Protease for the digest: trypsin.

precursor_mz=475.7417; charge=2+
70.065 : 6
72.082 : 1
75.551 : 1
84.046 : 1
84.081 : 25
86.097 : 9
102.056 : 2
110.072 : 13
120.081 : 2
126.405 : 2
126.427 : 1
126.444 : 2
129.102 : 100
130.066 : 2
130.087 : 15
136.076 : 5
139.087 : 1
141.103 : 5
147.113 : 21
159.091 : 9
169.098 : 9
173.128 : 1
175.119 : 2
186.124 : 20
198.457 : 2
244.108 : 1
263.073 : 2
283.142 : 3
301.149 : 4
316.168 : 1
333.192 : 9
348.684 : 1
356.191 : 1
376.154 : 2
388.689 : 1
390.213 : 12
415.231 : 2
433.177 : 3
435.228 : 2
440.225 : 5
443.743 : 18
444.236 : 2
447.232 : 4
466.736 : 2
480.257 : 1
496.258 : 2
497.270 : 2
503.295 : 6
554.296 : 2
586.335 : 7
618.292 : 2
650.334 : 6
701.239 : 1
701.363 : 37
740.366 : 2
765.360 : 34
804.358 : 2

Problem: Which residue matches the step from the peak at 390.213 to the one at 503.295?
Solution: The peaks are 113.082 apart, matching leucine or isoleucine (L/I) with residue mass 113.084.

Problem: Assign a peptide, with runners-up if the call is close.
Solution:
- GKDM(ox)LGWK - 0.99

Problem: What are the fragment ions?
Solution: 129.102 y1-H2O, 701.363 y6-CH4SO, 765.360 y6, 84.081 imm. K-NH3, 147.113 y1, 186.124 b2, 443.743 precursor-CH4SO++, 130.087 y1-NH3, 390.213 y3, 86.097 imm. L/I, 333.192 y2, 169.098 b2-NH3, 159.091 imm. W, 586.335 y5-CH4SO, 650.334 y5, 503.295 y4, 447.232 y7++, 301.149 b3, 433.177 int(DM(ox)LG), 283.142 b3-H2O, 497.270 b5-CH4SO, 376.154 int(DM(ox)L), 415.231 y7-CH4SO++, 554.296 b6-CH4SO, 618.292 b6, 466.736 precursor-H2O++, 316.168 y2-NH3

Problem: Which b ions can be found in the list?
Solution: b2, b3 and b6.